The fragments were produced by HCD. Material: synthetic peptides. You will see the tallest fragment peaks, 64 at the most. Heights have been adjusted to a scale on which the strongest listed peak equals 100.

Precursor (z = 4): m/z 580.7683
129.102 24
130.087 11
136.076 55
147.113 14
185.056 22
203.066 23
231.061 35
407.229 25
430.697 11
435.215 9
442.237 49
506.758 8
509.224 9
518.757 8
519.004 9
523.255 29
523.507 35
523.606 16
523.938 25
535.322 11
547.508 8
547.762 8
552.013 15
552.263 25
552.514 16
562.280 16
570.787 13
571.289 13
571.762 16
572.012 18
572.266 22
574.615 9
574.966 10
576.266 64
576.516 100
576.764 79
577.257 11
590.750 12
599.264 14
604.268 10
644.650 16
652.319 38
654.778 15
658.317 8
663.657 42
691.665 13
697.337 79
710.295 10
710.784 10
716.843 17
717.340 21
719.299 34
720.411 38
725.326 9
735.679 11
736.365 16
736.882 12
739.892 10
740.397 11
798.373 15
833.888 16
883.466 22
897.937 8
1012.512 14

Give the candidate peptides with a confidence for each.
1. DDTGHKAYEYQEYGQKPYK	0.99

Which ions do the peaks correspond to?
[(129.102, "y1-H2O"), (130.087, "y1-NH3"), (136.076, "immonium Y"), (147.113, "y1"), (203.066, "a2"), (231.061, "b2"), (407.229, "y3"), (435.215, "y10+++"), (442.237, "y7++"), (506.758, "y8++"), (523.255, "y17++++"), (523.507, "y17++++ 13C"), (535.322, "y4"), (552.013, "y18++++"), (552.263, "y18++++ 13C"), (552.514, "y18++++ 13C2"), (562.280, "y9-NH3++"), (570.787, "y9++"), (571.289, "y9++ 13C"), (576.266, "precursor-H2O++++"), (576.516, "precursor-NH3++++"), (576.764, "precursor-NH3++++ 13C"), (590.750, "b10++"), (644.650, "y15+++"), (652.319, "y10++"), (654.778, "b11++"), (663.657, "y16+++"), (697.337, "y17+++"), (710.295, "b12-H2O++"), (710.784, "b12-NH3++"), (716.843, "y11++"), (717.340, "y11++ 13C"), (719.299, "b12++"), (725.326, "b7"), (735.679, "y18+++"), (798.373, "y12++"), (833.888, "y13++"), (883.466, "y7"), (897.937, "y14++"), (1012.512, "y8")]